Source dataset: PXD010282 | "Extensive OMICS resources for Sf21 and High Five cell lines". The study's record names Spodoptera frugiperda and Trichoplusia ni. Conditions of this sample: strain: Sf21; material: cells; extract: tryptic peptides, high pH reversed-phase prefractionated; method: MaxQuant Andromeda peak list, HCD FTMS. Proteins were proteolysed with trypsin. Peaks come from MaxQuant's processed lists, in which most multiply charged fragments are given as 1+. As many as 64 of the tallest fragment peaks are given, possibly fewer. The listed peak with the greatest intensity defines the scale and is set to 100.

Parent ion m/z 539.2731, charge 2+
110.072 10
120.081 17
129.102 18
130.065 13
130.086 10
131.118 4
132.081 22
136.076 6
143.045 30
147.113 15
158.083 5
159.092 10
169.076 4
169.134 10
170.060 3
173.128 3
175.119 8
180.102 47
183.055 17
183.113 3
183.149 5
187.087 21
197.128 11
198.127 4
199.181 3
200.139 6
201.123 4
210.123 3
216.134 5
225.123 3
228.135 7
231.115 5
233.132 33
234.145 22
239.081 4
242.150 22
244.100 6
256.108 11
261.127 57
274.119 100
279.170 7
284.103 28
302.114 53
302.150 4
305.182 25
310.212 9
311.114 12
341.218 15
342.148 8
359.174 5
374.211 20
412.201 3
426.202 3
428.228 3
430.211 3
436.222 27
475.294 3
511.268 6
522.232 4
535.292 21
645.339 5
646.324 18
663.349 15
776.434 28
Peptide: DWLQVMASK, probability 99%
Modified residues: none; Intensity explained: 51%; Backbone bonds with an ion: 7 of 8; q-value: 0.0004; Measured neutral mass: 1076.532 Da; Residues the ladder does not order: D1-W2
Matched peaks:
129.102: y1-H2O
130.086: y1-NH3
147.113: y1
159.092: imm. W
200.139: internal QV-CO
216.134: y2-H2O
228.135: internal QV
231.115: internal VM
234.145: y2
242.150: internal LQ
274.119: a2
284.103: b2-H2O
302.114: b2
305.182: y3
341.218: internal LQV
359.174: internal QVM
428.228: internal WLQ
430.211: internal QVMA
436.222: y4
535.292: y5
645.339: y6-H2O
646.324: y6-NH3
663.349: y6
776.434: y7